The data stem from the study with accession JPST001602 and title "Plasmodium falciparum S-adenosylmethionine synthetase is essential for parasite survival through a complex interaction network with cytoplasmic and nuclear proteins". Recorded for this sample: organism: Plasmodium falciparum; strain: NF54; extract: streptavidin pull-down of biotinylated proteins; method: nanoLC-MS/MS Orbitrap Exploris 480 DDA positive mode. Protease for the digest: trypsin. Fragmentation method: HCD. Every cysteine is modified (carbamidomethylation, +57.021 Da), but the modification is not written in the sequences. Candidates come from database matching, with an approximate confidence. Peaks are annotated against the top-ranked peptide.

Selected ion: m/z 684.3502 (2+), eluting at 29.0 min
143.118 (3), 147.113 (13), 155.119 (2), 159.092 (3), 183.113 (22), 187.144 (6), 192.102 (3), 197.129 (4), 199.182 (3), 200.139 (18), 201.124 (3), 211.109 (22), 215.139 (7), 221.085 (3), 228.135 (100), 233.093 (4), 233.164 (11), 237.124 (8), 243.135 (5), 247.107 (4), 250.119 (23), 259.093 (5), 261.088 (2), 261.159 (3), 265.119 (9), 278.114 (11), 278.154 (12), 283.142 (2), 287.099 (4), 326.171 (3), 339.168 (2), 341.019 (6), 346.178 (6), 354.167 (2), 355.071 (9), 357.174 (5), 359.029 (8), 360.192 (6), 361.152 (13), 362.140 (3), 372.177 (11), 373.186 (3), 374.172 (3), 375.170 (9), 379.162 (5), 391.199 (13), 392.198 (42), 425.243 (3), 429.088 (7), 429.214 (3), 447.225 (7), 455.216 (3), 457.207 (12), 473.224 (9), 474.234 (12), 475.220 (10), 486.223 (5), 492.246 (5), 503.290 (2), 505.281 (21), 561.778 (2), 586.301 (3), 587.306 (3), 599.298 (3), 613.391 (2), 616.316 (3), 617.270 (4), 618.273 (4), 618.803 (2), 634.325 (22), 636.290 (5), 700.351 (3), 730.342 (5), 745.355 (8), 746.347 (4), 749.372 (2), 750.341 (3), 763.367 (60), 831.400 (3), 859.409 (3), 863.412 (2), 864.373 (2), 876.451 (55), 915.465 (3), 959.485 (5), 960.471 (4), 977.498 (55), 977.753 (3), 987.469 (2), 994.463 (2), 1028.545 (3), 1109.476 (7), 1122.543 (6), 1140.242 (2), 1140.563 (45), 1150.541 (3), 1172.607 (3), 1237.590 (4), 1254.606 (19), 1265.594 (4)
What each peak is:
147.113	y1
278.154	y2
392.198	y3
505.281	y4
634.325	y5
763.367	y6
876.451	y7
977.498	y8
1140.563	y9
1254.606	y10
228.135	b2
391.199	b3
492.246	b4
863.412	b7
375.170	y3-17
616.316	y5-18
745.355	y6-18
746.347	y6-17
960.471	y8-17
1122.543	y9-18
561.778	y9-18^2
1237.590	y10-17
618.803	y10-18^2
211.109	b2-17
373.186	b3-18
374.172	b3-17
474.234	b4-18
475.220	b4-17
200.139	a2
187.144	int. TI-28
197.129	int. TI-18
215.139	int. TI
237.124	int. YT-28
243.135	int. IE
247.107	int. YT-18
250.119	int. NY-28
259.093	int. EE
265.119	int. YT
278.114	int. NY
354.167	int. IEE-18
361.152	int. NYT-18
372.177	int. IEE
379.162	int. NYT
473.224	int. TIEE
486.223	int. EEIN
Proposed peptide: INYTIEEINMK
Est. probability: 0.99
Alternative assignments: none
Modified residues: none
Calculated monoisotopic mass: 1366.6803 Da
Error: +4.1 ppm
Matched intensity: 75%
Bond coverage: 10 of 10
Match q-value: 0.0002
Precursor neutral mass: 1366.686 Da